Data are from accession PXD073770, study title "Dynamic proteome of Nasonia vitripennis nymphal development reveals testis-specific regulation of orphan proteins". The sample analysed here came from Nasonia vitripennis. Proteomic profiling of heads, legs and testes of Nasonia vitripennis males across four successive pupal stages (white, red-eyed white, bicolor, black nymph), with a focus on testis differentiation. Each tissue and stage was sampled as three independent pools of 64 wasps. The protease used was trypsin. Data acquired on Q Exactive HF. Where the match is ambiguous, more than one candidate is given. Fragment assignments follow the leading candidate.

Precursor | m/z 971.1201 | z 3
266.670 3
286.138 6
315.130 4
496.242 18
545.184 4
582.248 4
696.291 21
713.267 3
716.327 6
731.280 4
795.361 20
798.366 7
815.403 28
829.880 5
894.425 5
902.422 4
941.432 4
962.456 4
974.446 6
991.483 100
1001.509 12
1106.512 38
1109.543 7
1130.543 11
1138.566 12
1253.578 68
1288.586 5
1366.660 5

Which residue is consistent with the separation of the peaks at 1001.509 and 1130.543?
Gap: 129.034 | Match: glutamate (E) | Residue mass: 129.043

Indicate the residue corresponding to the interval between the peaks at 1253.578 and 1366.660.
Delta = 113.082; match: leucine or isoleucine (L/I) (residue mass 113.084).

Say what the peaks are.
582.248 y4, 696.291 y5 +N, 795.361 y6 +V, 894.425 y7 +V, 991.483 y8 +P, 496.242 y8++, 1106.512 y9 +D, 1253.578 y10 +F, 1366.660 y11 +I, 716.327 b6, 815.403 b7 +V, 902.422 b8 +S, 1001.509 b9 +V, 1130.543 b10 +E, 829.880 b15++, 974.446 y8-NH3, 798.366 b7-NH3, 286.138 int(VEG), 315.130 int(DQA)

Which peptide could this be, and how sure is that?
C[Carbamidomethyl]KLDQAVSVEGDENIFDPVVNEYDR, 0.99

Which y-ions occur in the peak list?
y4, y5, y6, y7, y8, y9, y10 and y11.

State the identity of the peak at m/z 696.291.
m/z 696.291 = y5; the last 5 residues (NEYDR), charge 1+.